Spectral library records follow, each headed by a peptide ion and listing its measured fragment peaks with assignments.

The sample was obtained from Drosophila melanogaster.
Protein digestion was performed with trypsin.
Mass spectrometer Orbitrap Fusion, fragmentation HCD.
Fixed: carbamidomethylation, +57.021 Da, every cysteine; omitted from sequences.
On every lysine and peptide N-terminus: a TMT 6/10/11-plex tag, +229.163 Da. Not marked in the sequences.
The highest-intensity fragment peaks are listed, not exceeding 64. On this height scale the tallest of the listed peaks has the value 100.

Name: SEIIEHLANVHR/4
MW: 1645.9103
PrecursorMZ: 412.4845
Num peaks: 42
110.071 100 H immonium
123.337 4
147.461 5
154.483 5
175.119 30 y1
217.430 4
221.103 13
223.155 11 int(HL-CO)
227.961 19
230.170 12 cleaved tag
249.097 14 int(EH-H2O)
250.082 4
251.150 14 int(HL)
255.882 4
267.108 12 int(EH)
276.993 4
282.827 4 y7+++
286.412 4
290.376 4
295.151 8 y2-NH3
302.448 4
312.177 21 y2
317.202 14 b1
362.183 5 int(IEH-H2O)
380.192 14 int(IEH)
394.219 6 y3-NH3
418.249 23 a2
423.738 6 y7++
446.244 79 b2
525.288 11 y4
531.335 19 a3
559.328 29 b3
579.295 5 y5-NH3
596.325 45 y5
672.412 9 b4
686.621 4
709.409 28 y6
745.841 5
801.454 23 b5
1021.323 4
1058.815 4
1479.900 4
Probability correct: 99%

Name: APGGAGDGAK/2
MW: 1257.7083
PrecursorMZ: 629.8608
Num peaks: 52
110.071 6
112.229 4
120.567 4
125.534 5
154.329 4
173.149 7
175.119 9
176.160 14
188.159 8
217.224 4
227.960 9
230.170 100 cleaved tag
246.156 6
248.180 4
266.755 4
273.212 45 a1
287.192 7
301.207 50 b1
303.222 5
329.197 4
331.218 15
332.002 5
355.630 4
358.200 4
376.275 23 y1
432.218 7
440.241 4
447.313 5 y2
455.189 5 int(PGGAGD)
463.461 4
479.761 15 y9++
487.331 4
490.318 8
504.334 46 y3
515.098 4
545.269 5
555.348 4
676.383 22 y5
702.398 14
755.389 14 b7
764.913 4
800.390 9
804.442 6 y7
861.463 18 y8
928.513 9
958.515 69 y9
1029.551 9
1100.594 20
1103.600 10
1104.598 12
1229.648 4
1236.555 5
Probability correct: 99%

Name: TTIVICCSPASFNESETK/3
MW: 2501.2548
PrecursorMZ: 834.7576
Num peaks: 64
110.071 8
120.081 16 F immonium
133.043 22 C(cam) immonium
136.076 18
169.097 8
175.118 17
183.112 8
185.092 9
189.564 8
198.087 14
200.103 13
207.112 8
216.097 21
227.956 16
227.965 15
230.169 75 cleaved tag
235.107 7
238.118 8
246.156 14
259.168 14
301.244 8
314.684 24
329.238 9
331.216 8 b1
342.696 9
345.197 8
364.218 19
376.275 70 y1
379.254 12
386.259 8
435.715 8
477.323 22 y2
500.303 21
523.344 63
545.347 33 b3
600.366 18
606.366 13 y3
628.361 100
638.369 44
644.417 74 b4
671.389 12
693.397 19 y4
699.435 20
727.428 78
749.388 16
757.502 46 b5
787.476 8
798.469 46
801.435 31
815.491 8
822.440 9 y5
872.470 20
913.519 11
917.536 11 b6
926.527 30
936.483 13 y6
974.507 8
987.498 25
995.550 12
1013.556 17
1164.602 9 b8
1174.111 13
1187.604 10
1597.153 8
Probability correct: 99%